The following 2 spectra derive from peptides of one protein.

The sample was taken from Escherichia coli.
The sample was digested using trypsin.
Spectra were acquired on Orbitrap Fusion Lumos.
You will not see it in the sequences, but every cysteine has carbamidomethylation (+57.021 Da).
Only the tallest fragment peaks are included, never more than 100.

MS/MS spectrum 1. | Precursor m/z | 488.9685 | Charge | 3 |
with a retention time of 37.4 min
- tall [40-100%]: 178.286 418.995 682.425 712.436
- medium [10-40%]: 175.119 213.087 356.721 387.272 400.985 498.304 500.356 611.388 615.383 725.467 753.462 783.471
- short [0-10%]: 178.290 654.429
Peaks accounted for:
mz,ion
175.119,y1
387.272,y3
500.356,y4
615.383,y5
712.436,y6
356.721,y6²⁺
783.471,y7
498.304,b4
611.388,b5
682.425,b6
753.462,b7
654.429,a6
725.467,a7
213.087,int PD
Top candidate: RLLDLAAPDIIVR
Chance of being right: 99%

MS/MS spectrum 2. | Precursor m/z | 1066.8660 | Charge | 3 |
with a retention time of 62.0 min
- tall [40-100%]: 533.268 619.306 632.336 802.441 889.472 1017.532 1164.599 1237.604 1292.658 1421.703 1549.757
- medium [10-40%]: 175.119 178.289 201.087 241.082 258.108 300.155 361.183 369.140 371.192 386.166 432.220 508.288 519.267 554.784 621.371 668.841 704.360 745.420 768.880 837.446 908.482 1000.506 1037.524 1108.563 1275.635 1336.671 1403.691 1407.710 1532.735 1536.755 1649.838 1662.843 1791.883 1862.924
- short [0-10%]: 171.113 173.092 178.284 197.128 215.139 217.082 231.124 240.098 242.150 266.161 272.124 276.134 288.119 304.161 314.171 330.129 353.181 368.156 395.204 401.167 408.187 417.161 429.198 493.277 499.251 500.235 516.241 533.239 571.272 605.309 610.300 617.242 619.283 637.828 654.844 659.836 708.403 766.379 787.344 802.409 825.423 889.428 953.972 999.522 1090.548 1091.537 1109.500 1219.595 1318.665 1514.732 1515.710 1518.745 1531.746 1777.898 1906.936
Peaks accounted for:
mz,ion
175.119,y1
304.161,y2
361.183,y3
432.220,y4
533.268,y5
632.336,y6
745.420,y7
802.441,y8
889.472,y9
1017.532,y10
1164.599,y11
1292.658,y12
1421.703,y13
1549.757,y14
1662.843,y15
1791.883,y16
1862.924,y17
266.161,b2
395.204,b3
508.288,b4
621.371,b5
708.403,b6
837.446,b7
908.482,b8
1037.524,b9
519.267,b9²⁺
1108.563,b10
554.784,b10²⁺
1237.604,b11
619.306,b11²⁺
1336.671,b12
668.841,b12²⁺
1407.710,b13
704.360,b13²⁺
1536.755,b14
768.880,b14²⁺
1649.838,b15
825.423,b15²⁺
1777.898,b16
1906.936,b17
953.972,b17²⁺
1091.537,b19²⁺
516.241,y5-NH3
999.522,y10-H2O
1000.506,y10-NH3
1275.635,y12-NH3
637.828,y12-H2O²⁺
1403.691,y13-H2O
1531.746,y14-H2O
1532.735,y14-NH3
766.379,y14-H2O²⁺
1090.548,b10-H2O
1219.595,b11-H2O
610.300,b11-H2O²⁺
1318.665,b12-H2O
659.836,b12-H2O²⁺
1518.745,b14-H2O
171.113,int VA
173.092,int TA
201.087,int EA
217.082,int SE
240.098,int QE-H2O
242.150,int IQ
258.108,int QE
272.124,int AEA
276.134,int QF
288.119,int SEA
300.155,int AEV
314.171,int AEI
330.129,int EAE
353.181,int EIQ-H2O
368.156,int QEQ-H2O
371.192,int EIQ
386.166,int QEQ
401.167,int EAEA
417.161,int SEAE
429.198,int EAEV
493.277,int HEII
499.251,int IQEQ
500.235,int EIQE
533.239,int QEQF
Top candidate: KHEIISEAEAEVAEIQEQFQSGLVTAGER
Chance of being right: 98%

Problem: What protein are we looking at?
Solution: DNA-directed RNA polymerase subunit beta' (rpoC, P0A8T8).

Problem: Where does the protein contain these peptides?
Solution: RLLDLAAPDIIVR (281-293), KHEIISEAEAEVAEIQEQFQSGLVTAGER (650-678).

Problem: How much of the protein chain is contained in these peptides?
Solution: They cover 42 of 1407 residues (3%).